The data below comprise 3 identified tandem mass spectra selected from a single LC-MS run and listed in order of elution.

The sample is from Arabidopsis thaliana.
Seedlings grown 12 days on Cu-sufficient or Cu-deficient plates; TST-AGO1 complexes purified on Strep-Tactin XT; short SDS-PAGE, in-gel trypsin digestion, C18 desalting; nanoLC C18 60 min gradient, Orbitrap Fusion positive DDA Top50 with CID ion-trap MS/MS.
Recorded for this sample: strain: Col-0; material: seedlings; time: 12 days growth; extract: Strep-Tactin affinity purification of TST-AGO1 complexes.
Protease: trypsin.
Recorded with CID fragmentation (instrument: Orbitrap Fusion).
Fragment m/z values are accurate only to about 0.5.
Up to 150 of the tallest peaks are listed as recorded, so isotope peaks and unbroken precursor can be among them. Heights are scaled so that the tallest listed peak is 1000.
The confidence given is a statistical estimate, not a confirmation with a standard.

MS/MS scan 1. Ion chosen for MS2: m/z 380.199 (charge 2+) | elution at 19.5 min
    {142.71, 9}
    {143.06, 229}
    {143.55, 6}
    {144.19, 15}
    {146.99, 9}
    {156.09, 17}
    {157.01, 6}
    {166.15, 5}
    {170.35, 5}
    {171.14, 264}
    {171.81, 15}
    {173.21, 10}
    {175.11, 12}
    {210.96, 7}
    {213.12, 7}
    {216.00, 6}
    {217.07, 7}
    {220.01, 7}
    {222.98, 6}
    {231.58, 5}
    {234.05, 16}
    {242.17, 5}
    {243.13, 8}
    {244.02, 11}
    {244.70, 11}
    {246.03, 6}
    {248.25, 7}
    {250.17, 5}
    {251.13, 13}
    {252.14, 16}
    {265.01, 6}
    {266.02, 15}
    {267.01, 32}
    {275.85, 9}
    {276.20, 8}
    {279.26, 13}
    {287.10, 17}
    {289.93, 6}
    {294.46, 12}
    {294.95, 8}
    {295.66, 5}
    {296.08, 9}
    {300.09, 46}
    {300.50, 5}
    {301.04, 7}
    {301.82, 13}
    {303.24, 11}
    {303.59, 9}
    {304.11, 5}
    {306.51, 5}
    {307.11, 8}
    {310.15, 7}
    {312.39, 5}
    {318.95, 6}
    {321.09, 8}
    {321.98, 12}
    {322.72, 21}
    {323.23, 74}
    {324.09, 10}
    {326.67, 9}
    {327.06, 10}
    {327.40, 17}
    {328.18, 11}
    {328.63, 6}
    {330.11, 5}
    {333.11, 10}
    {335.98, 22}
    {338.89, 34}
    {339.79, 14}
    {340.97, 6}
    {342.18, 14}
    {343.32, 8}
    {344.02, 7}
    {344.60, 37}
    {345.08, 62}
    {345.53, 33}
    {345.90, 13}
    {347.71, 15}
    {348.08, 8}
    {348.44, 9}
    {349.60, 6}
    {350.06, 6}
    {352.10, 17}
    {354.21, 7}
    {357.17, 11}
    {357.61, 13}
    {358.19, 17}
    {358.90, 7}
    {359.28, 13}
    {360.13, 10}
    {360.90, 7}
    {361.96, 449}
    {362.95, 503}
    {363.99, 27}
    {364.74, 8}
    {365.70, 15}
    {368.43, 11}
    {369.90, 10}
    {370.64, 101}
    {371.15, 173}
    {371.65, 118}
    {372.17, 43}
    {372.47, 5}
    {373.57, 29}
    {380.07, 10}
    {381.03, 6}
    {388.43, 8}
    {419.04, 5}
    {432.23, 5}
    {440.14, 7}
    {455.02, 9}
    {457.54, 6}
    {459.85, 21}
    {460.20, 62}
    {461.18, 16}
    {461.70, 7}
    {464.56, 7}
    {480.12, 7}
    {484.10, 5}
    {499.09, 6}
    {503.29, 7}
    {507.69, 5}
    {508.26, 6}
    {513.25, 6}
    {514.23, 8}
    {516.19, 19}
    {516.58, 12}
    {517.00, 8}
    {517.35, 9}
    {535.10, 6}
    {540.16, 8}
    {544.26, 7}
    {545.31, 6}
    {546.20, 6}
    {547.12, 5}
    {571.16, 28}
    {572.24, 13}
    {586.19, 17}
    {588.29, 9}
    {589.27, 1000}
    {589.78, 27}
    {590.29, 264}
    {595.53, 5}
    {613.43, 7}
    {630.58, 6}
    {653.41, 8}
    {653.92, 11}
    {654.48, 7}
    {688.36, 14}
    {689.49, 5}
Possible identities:
- AVEDTPK (99%)
Formula: C32H54N8O13
Peak labels: 143.06 = a2, 171.14 = b2, 300.09 = b3, 344.60 = y6++, 345.08 = y3, 371.15 = p-H2O++, 460.20 = y4, 461.18 = y4 M+1, 571.16 = y5-H2O, 572.24 = y5-H2O M+1, 589.27 = y5

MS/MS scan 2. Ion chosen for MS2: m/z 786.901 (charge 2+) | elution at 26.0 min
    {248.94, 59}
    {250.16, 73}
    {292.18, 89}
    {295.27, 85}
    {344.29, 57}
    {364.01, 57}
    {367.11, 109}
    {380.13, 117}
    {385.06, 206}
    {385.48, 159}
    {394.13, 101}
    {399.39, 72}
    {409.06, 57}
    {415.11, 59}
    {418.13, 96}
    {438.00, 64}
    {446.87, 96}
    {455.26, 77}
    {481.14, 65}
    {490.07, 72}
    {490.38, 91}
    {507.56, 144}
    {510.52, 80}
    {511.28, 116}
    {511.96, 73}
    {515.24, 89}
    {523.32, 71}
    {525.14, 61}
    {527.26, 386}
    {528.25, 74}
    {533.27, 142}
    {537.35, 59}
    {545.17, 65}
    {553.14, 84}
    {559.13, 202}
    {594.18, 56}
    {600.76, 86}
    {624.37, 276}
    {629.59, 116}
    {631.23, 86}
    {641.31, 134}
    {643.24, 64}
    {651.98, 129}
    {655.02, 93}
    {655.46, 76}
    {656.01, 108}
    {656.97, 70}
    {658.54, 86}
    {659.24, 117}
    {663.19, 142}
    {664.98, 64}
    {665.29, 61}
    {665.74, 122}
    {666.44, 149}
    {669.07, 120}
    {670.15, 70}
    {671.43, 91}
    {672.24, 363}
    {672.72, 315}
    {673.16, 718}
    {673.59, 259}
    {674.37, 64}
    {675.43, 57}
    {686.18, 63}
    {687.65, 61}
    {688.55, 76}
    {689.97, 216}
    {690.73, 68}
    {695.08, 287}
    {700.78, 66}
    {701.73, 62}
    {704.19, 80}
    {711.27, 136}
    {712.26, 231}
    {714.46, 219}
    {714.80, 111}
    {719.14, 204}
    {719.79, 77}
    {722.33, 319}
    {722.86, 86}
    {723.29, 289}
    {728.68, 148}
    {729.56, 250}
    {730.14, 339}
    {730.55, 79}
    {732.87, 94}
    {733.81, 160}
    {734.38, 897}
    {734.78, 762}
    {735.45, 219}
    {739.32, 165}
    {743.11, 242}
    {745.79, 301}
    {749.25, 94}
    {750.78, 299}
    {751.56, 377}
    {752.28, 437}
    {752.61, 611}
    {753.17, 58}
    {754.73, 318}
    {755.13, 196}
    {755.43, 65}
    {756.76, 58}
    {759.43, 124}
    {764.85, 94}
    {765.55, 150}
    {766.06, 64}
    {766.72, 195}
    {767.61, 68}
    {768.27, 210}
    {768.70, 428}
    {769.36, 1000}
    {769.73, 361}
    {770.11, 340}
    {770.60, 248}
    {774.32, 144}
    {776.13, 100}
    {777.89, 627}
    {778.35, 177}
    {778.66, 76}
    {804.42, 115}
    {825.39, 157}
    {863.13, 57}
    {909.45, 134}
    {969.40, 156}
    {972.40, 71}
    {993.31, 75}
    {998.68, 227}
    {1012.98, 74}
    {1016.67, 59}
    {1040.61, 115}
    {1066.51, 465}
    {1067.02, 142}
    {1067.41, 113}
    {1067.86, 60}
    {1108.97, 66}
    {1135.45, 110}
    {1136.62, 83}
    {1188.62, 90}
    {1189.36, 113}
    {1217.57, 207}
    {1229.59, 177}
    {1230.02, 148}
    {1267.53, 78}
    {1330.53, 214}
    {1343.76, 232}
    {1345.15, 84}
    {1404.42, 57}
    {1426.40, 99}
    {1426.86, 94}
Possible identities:
- TKNYPTVSEDYKK (99%)
Formula: C70H109N17O24
Peak labels: 344.29 = b3, 385.48 = y6++, 490.07 = b4-NH3, 553.14 = y4, 665.29 = y5-NH3, 672.24 = y11++, 769.36 = y6, 777.89 = p-H2O++, 804.42 = b7, 969.40 = y8, 1066.51 = y9, 1135.45 = b10, 1136.62 = b10 M+1, 1229.59 = y10, 1343.76 = y11, 1426.86 = b12

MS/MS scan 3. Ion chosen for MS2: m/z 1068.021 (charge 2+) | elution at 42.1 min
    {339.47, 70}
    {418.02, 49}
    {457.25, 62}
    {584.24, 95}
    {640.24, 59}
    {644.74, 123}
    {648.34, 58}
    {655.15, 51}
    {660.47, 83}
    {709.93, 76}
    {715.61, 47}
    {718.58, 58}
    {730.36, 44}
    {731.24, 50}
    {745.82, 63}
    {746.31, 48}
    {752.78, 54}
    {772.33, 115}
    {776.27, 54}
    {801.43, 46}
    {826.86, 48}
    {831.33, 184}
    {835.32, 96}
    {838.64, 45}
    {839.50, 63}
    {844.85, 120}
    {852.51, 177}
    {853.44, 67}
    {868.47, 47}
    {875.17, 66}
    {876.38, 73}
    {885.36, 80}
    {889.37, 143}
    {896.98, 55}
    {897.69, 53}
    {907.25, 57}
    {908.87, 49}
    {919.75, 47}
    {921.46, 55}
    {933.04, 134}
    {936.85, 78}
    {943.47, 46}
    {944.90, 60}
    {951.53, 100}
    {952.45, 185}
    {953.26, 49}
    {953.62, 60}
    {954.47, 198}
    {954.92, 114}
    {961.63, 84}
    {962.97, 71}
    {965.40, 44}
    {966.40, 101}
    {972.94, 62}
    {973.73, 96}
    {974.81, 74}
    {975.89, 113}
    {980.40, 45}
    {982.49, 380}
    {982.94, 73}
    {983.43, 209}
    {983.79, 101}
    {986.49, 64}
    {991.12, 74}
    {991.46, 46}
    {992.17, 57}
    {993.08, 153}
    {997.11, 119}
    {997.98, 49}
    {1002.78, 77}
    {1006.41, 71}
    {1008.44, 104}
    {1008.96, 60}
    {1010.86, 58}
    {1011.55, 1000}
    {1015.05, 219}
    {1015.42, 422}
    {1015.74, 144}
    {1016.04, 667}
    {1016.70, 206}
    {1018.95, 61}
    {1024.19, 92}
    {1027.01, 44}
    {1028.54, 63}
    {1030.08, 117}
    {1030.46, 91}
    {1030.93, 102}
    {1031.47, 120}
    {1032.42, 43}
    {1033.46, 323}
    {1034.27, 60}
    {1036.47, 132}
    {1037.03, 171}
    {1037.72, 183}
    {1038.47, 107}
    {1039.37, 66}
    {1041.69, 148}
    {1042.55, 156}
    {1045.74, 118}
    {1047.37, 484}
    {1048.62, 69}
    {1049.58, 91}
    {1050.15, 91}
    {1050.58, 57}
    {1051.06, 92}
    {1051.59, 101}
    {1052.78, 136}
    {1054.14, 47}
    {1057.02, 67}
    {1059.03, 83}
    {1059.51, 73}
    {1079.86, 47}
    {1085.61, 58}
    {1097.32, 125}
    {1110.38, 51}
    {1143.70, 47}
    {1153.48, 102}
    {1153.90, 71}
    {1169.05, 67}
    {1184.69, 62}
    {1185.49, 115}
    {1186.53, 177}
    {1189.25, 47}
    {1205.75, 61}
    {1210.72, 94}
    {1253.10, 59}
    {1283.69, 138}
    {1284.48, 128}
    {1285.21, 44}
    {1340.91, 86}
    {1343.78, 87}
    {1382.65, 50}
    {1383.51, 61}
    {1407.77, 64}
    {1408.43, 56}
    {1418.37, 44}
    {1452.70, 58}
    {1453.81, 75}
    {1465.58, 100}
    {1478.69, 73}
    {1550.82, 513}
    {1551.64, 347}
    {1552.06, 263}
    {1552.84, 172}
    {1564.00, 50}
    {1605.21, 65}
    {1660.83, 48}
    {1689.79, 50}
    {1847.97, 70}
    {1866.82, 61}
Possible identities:
- GEQAAQPAVVSDPLGMHNASR (99%)
Formula: C88H143N29O31S
Peak labels: 457.25 = b5, 584.24 = y5, 772.33 = y7, 835.32 = b9-NH3, 852.51 = b9, 853.44 = b9 M+1, 868.47 = y8-NH3, 885.36 = y8, 951.53 = b10, 965.40 = y9-NH3, 982.49 = y9, 1059.03 = p-H2O++, 1097.32 = y10, 1153.48 = b12, 1184.69 = y11, 1283.69 = y12, 1382.65 = y13, 1453.81 = y14, 1550.82 = y15, 1551.64 = y15 M+1